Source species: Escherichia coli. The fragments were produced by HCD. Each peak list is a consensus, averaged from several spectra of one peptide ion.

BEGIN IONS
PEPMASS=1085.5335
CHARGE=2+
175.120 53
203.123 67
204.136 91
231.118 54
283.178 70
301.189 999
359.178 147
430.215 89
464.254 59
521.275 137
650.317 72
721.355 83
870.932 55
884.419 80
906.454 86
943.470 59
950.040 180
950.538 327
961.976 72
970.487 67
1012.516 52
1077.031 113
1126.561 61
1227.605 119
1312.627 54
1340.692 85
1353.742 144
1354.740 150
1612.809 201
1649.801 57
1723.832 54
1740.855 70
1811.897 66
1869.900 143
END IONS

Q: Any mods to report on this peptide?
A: No, none.

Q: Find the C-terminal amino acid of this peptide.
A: Lysine [K].

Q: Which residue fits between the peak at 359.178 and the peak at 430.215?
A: Difference 71.037, in line with alanine (A) (residue mass 71.037).

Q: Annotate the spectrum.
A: 204.136: y2 | 301.189: y3 | 464.254: y4 | 521.275: y5 | 650.317: y6 | 721.355: y7 | 884.419: y8 | 1012.516: y9 | 1126.561: y10 | 1227.605: y11 | 1340.692: y12 | 1612.809: y15 | 1740.855: y16 | 870.932: y16++ | 1811.897: y17 | 906.454: y17++ | 970.487: y18++ | 231.118: b2 | 359.178: b3 | 430.215: b4 | 943.470: b9 | 1649.801: b15 | 1869.900: b17 | 283.178: y3-H2O | 1723.832: y16-NH3 | 961.976: y18-NH3++ | 203.123: a2 | 1077.031: precursor-NH3++

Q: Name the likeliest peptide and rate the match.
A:
1. VMQAQGSQLTNKYAEGYPGK [99%]

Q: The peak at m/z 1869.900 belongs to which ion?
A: m/z: 1869.900 | Ion: b17 | Description: the first 17 residues (VMQAQGSQLTNKYAEGY), charge 1+

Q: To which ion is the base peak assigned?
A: m/z: 301.189 | Ion: y3 | Description: the last 3 residues (PGK), charge 1+

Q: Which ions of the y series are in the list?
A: y2, y3, y4, y5, y6, y7, y8, y9, y10, y11, y12, y15, y16, y17 and y18.